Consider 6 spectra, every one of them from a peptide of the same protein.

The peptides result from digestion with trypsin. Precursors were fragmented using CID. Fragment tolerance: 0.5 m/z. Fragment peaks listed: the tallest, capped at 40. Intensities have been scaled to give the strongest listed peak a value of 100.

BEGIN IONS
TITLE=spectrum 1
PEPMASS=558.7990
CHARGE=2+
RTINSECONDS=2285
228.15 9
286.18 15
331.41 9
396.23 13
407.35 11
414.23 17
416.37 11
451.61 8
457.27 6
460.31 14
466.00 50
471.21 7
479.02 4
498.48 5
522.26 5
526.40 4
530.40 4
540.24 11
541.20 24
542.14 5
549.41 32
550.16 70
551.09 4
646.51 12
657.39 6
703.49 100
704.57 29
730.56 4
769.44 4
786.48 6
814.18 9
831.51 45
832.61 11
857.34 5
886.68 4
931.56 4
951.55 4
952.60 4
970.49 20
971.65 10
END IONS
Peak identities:
703.49: y7
550.16: p-H2O 2+
466.00: y9 2+
831.51: y8
704.57: y7 isotope
541.20: b6-NH3
970.49: b10
414.23: b4
286.18: b3
460.31: y4
396.23: b4-H2O
646.51: y6
832.61: y8 isotope
407.35: y8-H2O 2+
416.37: y8 2+
540.24: b6-H2O
971.65: b10 isotope
331.41: y3
471.21: b5
786.48: b8
657.39: b7
857.34: b9
542.14: b6-NH3 isotope
769.44: b8-NH3
Candidate: ADVQGSVEALK [very strong]

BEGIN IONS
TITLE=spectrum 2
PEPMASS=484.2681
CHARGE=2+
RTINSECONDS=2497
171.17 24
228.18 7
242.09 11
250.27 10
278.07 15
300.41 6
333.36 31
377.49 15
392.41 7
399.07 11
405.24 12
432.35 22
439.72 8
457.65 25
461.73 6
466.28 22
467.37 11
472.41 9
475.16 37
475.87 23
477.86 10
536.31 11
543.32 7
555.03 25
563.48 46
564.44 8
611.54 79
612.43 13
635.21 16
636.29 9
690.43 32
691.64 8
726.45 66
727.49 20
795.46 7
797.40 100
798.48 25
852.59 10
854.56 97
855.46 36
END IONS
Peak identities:
797.40: y7
854.56: y8
726.45: y6
563.48: y5
475.16: p-H2O 2+
855.46: y8 isotope
333.36: y3
798.48: y7 isotope
171.17: b2
432.35: y4
727.49: y6 isotope
635.21: b6
405.24: b4
242.09: b3
536.31: b5
564.44: y5 isotope
228.18: y2-H2O
Candidate: IGAYMVSVK [very strong]

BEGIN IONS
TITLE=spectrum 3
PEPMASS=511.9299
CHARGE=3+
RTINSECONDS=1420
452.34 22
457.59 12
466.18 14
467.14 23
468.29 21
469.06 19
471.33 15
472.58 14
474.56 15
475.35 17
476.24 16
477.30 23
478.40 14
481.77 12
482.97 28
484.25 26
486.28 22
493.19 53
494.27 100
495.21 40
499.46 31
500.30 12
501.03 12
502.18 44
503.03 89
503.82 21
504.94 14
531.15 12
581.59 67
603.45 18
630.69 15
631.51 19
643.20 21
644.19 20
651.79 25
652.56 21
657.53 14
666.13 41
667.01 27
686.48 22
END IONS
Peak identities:
581.59: y11 2+
603.45: y6 or b6
466.18: b9 2+ or y9 2+
Candidate: DSAVTEKEAGGITQK [very strong]

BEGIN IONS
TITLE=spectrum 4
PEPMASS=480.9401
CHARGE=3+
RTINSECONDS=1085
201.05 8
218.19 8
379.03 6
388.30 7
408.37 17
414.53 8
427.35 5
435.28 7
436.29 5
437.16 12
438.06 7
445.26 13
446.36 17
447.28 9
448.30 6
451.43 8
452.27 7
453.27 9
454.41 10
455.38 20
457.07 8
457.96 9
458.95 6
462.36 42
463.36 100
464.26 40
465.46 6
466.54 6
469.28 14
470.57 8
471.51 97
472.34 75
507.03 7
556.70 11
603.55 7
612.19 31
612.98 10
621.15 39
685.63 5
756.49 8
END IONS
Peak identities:
621.15: y11 2+
612.19: b11 2+ or y11-H2O 2+
446.36: y4
556.70: y10 2+
756.49: y7
218.19: y2
201.05: b2
507.03: y9 2+
379.03: y7 2+
Candidate: AEEVKKPVNVEAK [very strong]

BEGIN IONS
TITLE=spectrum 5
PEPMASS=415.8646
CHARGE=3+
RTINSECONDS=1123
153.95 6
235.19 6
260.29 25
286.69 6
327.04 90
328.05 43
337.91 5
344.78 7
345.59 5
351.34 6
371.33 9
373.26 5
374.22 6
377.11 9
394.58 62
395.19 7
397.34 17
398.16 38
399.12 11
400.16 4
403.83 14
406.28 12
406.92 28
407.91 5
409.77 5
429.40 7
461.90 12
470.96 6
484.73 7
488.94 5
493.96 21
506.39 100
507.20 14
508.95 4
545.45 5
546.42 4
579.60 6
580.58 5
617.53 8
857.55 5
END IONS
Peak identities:
506.39: y9 2+
260.29: y2
493.96: b9 2+
397.34: y7-H2O 2+
406.28: y7 2+
461.90: y8-H2O 2+
429.40: b8 2+
484.73: b9-H2O 2+
351.34: b6 2+
286.69: b5 2+
235.19: b2
470.96: y8 2+
545.45: y5
Candidate: SM[+15.9949]AEHEGVEIK [very strong]

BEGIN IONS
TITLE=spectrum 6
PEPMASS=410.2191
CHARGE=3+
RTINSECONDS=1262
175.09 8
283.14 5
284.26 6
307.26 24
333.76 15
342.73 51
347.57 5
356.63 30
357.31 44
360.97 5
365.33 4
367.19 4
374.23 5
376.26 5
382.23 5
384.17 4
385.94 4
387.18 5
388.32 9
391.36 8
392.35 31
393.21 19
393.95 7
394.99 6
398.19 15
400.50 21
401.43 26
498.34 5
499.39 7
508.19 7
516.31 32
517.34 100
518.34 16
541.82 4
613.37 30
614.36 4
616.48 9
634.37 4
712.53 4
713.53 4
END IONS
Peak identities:
517.34: y4
357.31: y6 2+
516.31: b4
356.63: b6 2+
613.37: b5
307.26: b5 2+
518.34: y4 isotope
388.32: y3
616.48: y5
387.18: b3
498.34: b4-H2O
614.36: b5 isotope
712.53: b6
Candidate: KEEEPVEQIK [very strong]

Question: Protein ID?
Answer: Translation initiation factor IF-2 (infB, A0A1M6CDV7, Butyrivibrio fibrisolvens).

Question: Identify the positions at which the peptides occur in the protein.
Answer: AEEVKKPVNVEAK (234-246), KEEEPVEQIK (419-428), DSAVTEKEAGGITQK (534-548), IGAYMVSVK (549-557), ADVQGSVEALK (817-827), SMAEHEGVEIK (878-888).

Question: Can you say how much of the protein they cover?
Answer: The sequence coverage is 69 of 1010 residues, equal to 7%.